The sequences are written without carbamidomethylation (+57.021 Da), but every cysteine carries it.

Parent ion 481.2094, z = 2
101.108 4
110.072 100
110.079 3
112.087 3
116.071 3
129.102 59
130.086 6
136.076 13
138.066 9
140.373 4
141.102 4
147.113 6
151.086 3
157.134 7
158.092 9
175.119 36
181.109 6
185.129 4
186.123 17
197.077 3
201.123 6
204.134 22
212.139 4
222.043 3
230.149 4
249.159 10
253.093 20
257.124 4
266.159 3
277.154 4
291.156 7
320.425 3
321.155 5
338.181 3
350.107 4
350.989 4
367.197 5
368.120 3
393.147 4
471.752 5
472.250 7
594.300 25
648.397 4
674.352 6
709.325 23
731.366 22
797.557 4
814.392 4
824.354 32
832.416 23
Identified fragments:
| m/z | ion |
|---|---|
| 110.072 | imm. H |
| 112.087 | imm. R-NH3 |
| 136.076 | imm. Y |
| 158.092 | y1-NH3 |
| 175.119 | y1 |
| 253.093 | b2 |
| 257.124 | int(GAQ) |
| 321.155 | y2-NH3 |
| 338.181 | y2 |
| 350.107 | b3-H2O |
| 368.120 | b3 |
| 594.300 | y5 |
| 709.325 | y6 |
| 824.354 | y7 |
Candidate peptides:
  HDDGAQYR | 99%
Modified residues: none; Elemental formula: C39H56N14O15; Monoisotopic mass: 960.4050 Da; Precursor error: -0.7 ppm; Explained intensity: 49%; Cleavages seen: 5 of 7; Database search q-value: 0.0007; Observed mass: 960.404 Da; Residues the ladder does not order: G4-Q6

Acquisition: The sample was prepared from Salmo salar. Conditions of this sample: material: blood serum. Digestion enzyme: trypsin. The spectra come from Q Exactive, and fragmentation was by HCD.